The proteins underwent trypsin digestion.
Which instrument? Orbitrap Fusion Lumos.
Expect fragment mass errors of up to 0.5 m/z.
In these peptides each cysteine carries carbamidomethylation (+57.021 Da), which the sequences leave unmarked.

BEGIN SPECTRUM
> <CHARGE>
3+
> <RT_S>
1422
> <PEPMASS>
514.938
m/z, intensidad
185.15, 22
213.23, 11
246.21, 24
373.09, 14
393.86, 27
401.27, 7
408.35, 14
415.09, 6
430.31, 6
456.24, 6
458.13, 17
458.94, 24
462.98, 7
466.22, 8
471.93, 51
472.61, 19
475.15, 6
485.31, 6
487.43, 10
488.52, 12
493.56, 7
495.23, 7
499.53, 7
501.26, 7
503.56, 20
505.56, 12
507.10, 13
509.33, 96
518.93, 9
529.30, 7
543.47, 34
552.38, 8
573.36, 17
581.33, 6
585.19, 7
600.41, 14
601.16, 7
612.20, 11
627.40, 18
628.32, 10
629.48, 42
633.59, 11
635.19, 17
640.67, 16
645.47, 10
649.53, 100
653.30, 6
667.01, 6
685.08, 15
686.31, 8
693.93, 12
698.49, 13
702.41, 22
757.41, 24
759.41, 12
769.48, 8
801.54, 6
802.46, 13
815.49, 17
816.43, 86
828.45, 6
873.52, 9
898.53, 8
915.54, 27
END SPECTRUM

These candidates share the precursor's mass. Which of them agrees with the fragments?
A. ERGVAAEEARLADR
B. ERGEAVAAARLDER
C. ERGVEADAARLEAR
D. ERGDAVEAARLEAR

Answer: D
Matched b and y fragment ions: 4 for A, 7 for B, 11 for C and 16 for D.

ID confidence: 0.99
Assignments: y2 at 246.21, y7 2+ at 393.86, b4 or y8 2+ at 458.13, y13 3+ at 471.93, y4 at 488.52, a5 at 501.26, parent-H2O 3+ at 509.33, b5 at 529.30, y10 2+ at 543.47, b11 2+ at 585.19, y5-NH3 at 627.40, y12 2+ at 629.48, b12 2+ at 649.53, b13 2+ at 685.08, y6-NH3 or y13-H2O 2+ at 698.49, b7 at 757.41, b8 at 828.45, y8-NH3 at 898.53, y8 at 915.54